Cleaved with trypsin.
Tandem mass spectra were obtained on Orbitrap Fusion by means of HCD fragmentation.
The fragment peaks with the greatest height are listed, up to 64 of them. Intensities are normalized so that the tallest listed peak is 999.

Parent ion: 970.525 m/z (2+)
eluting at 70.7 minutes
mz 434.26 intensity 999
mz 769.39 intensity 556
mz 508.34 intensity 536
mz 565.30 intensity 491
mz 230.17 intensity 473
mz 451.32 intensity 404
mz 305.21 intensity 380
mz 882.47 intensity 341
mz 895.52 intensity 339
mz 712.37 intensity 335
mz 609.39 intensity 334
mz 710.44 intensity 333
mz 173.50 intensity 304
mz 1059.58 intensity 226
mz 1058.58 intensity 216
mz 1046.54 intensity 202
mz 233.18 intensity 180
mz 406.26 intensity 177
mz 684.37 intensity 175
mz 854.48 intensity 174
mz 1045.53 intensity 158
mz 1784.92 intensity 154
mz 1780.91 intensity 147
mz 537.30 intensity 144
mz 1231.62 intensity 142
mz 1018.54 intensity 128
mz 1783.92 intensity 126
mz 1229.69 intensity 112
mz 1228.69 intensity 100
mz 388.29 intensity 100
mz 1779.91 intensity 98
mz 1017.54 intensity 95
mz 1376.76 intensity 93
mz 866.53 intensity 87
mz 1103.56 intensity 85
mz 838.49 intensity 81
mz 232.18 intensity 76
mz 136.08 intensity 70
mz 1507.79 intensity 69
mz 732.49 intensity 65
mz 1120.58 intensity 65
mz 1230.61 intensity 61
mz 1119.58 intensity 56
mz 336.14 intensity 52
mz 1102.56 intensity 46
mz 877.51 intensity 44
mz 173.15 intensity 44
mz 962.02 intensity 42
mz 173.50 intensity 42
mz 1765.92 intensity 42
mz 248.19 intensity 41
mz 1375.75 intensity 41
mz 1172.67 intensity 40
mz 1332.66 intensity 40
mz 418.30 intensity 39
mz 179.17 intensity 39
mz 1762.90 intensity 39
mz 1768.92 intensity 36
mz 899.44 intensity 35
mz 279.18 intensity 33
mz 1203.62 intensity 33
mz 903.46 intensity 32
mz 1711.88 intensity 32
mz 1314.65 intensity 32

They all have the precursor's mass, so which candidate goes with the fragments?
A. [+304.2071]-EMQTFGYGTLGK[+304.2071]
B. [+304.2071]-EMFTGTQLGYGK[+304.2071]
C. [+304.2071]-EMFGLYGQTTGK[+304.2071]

[+304.2071]-EMFGLYGQTTGK[+304.2071] (C).

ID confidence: firm, 99%
Annotation: {"imm. Y": 136.08, "tag ion": 305.21, "MFG internal": 336.14, "a1": 406.26, "b1": 434.26, "y1": 451.32, "y2": 508.34, "a2": 537.30, "b2": 565.30, "y3": 609.39, "a3": 684.37, "y4": 710.44, "b3": 712.37, "b4": 769.39, "y5": 838.49, "a5": 854.48, "y6-H2O": 877.51, "b5": 882.47, "y6": 895.52, "a6": 1017.54, "b6": 1045.53, "b6+i": 1046.54, "y7": 1058.58, "y7+i": 1059.58, "b7": 1102.56, "y9": 1228.69, "y9+i": 1229.69, "b8": 1230.61, "b9-NH3": 1314.65, "y10": 1375.75}